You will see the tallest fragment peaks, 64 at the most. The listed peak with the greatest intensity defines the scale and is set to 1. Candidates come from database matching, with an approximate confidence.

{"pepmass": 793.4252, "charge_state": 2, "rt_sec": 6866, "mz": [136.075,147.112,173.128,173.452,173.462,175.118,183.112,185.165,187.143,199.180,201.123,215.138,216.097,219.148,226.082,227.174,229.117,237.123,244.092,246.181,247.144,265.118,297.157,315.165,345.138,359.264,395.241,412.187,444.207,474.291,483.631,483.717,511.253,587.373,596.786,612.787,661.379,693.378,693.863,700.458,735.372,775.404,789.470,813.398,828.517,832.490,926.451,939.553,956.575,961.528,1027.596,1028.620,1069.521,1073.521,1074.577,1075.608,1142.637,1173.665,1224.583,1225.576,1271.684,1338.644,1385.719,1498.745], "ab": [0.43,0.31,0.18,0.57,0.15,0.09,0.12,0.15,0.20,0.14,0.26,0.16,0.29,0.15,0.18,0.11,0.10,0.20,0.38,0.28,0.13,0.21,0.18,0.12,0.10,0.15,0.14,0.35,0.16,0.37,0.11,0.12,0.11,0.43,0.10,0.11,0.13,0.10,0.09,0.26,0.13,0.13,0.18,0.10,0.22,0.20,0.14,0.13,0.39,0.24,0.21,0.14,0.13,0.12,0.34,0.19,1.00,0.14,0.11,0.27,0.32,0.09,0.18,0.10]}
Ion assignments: y10 = 1142.637; y5 = 587.373; y8 = 956.575; internal NE = 244.092; y4 = 474.291; y11 = 1271.684; y1 = 147.112; internal TN = 216.097; y2 = 246.181; b2 = 201.123; y6 = 700.458; y7 = 828.517; b3-H2O = 297.157; y12 = 1385.719; internal NE-H2O = 226.082; a2 = 173.128; b4 = 444.207; y3 = 359.264; internal IL-CO = 199.180; y13-NH3 2+ = 735.372; y8-NH3 = 939.553; b2-H2O = 183.112; b3 = 315.165; internal IL = 227.174; internal LD = 229.117; internal TNE = 345.138
Call: VTNEN(deam)AQQILDIVK
How sure: 99%
Mass error: -0.0 ppm
Share of listed intensity explained: 49%
Backbone bonds with an ion: 11 of 13
Protein match: D-galactose/methyl-galactoside binding periplasmic protein MglB (CLOSTASPAR_03035, C0D198)

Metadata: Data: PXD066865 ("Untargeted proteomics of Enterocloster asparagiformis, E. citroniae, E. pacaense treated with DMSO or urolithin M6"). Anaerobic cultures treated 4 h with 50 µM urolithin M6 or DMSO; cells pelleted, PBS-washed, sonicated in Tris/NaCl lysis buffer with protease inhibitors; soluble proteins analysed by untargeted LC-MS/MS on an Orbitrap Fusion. Recorded for this sample: material: cell lysate; treatment: vehicle (DMSO); time: 4 h. Protein digestion was performed with trypsin. These spectra were measured on Orbitrap Fusion.